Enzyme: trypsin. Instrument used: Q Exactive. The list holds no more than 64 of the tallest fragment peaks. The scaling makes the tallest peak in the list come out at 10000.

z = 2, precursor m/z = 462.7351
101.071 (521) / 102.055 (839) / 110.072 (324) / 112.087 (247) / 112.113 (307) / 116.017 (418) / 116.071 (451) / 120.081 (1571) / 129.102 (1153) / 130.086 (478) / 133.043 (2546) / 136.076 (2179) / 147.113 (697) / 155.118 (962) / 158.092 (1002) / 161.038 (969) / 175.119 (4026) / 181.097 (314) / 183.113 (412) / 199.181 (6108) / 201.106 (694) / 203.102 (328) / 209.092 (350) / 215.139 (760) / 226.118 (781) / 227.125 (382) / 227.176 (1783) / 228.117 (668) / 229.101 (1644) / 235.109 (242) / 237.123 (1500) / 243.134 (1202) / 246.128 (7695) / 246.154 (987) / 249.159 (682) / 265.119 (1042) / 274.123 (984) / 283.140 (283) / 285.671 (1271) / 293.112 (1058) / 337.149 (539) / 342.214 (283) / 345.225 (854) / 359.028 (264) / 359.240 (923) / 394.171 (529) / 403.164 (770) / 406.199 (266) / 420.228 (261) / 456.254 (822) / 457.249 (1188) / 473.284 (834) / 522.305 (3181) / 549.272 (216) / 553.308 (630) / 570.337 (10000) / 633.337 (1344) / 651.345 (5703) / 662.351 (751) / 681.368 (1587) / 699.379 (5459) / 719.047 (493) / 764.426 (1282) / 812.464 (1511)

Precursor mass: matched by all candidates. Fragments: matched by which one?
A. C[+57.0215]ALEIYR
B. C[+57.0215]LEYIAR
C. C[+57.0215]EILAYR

(B)
Totals of matched b and y ions: 2 for A, 8 for B and 4 for C.

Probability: 0.99
What each peak is:
* 175.119 = y1
* 246.154 = y2
* 359.240 = y3
* 522.305 = y4
* 651.345 = y5
* 764.426 = y6
* 274.123 = b2
* 403.164 = b3
* 158.092 = y1-NH3
* 342.214 = y3-NH3
* 633.337 = y5-H2O
* 133.043 = a1
* 246.128 = a2
* 406.199 = LEY internal
* 102.055 = immonium E
* 112.087 = immonium R-NH3
* 136.076 = immonium Y
Further peaks fit a co-eluting peptide: ILEPQAVR, charge 2, m/z 463.28; its peaks: b2 227.176, y3 345.225, y4 473.284, y5 570.337, y6 699.379, y7 812.464